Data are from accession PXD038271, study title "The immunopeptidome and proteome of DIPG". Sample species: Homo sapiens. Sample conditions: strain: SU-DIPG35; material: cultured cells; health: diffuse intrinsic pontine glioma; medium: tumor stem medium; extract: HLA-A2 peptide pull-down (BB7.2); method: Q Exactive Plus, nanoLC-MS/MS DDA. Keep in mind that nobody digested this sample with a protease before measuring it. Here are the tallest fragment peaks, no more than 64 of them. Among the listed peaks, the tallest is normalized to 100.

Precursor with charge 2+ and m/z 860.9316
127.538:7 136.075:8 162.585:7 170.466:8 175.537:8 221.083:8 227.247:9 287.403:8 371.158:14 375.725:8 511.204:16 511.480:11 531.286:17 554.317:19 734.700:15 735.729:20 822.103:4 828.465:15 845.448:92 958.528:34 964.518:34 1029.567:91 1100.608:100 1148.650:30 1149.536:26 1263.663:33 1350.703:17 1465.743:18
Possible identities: {"GPTDSYAAISQVDRLQ": 0.99}
Formula: C73H117N21O27
Theoretical neutral mass: 1719.8428 Da
Mass error: +3.4 ppm
Intensity explained: 62%
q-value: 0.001
Neutral mass: 1719.849 Da
Order taken from the database: G1-T3, S10-V12, D13-Q16
Assignments: 531.286 (y4); 845.448 (y7); 958.528 (y8); 1029.567 (y9); 1100.608 (y10); 1263.663 (y11); 1350.703 (y12); 1465.743 (y13); 371.158 (b4); 136.075 (immonium Y)